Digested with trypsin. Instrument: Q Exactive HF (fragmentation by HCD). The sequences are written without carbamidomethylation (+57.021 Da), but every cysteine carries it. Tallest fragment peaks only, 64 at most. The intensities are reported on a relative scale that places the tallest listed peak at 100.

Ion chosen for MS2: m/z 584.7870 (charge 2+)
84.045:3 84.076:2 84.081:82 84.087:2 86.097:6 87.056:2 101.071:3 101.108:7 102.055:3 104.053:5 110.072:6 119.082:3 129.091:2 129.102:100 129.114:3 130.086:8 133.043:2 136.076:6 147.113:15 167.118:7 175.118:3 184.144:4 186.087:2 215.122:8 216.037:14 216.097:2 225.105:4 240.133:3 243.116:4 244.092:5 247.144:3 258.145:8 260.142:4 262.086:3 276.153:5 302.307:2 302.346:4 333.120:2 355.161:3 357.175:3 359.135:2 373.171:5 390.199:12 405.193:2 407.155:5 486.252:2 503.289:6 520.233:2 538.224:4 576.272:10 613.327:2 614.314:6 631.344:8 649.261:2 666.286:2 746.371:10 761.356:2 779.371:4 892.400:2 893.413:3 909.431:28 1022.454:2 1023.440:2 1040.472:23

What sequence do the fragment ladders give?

Given a precursor m/z of 584.7870 and a charge of 2+, the neutral mass equals 1167.559 Da.

y ions in order from the C-terminus, measured from water plus a proton (19.018):
y1 147.113: +128.095 = K
y2 276.153: +129.040 = E
y3 390.199: +114.046 = N
y4 503.289: +113.090 = L/I
y5 631.344: +128.055 = Q
y6 746.371: +115.027 = D
y7 909.431: +163.060 = Y
y8 1040.472: +131.041 = M
From the last y ion up to MH+: 128.09 = K

The b ions, taken from the N-terminus, build up from a proton (1.007):
b2 260.142: +259.135 = perhaps K + M (order unknown)
b4 538.224: +278.082 = perhaps D + Y, or M + M(+15.99) (order unknown)
b5 666.286: +128.062 = Q
b6 779.371: +113.085 = L/I
b7 893.413: +114.042 = N
b8 1022.454: +129.041 = E
Final b -> MH+ less water: 128.10 = K

The match is the peptide KMYDQLNEK. Its calculated mass is 1167.559 Da. The masses do not tell L from I, so that choice is not read from the ladders.

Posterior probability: 99%
Fragment matches:
129.102,y1-H2O
84.081,imm(K-NH3)
909.431,y7
1040.472,y8
147.113,y1
390.199,y3
576.272,prec-NH3^2
746.371,y6
631.344,y5
130.086,y1-NH3
258.145,y2-H2O
101.108,a1
614.314,y5-NH3
136.076,imm(Y)
86.097,imm(L/I)
503.289,y4
276.153,y2
373.171,y3-NH3
407.155,int(YDQ)
244.092,int(DQ)
104.053,imm(M)
260.142,b2
243.116,b2-NH3
538.224,b4
779.371,b6
102.055,imm(E)
84.045,imm(E-H2O)
101.071,imm(Q)
893.413,b7
357.175,int(DQL)
649.261,b5-NH3
1023.440,y8-NH3
892.400,y7-NH3
613.327,y5-H2O
216.097,int(DQ-CO)
520.233,b4-H2O
1022.454,b8
405.193,b3-H2O
486.252,y4-NH3
666.286,b5
87.056,imm(N)
761.356,b6-H2O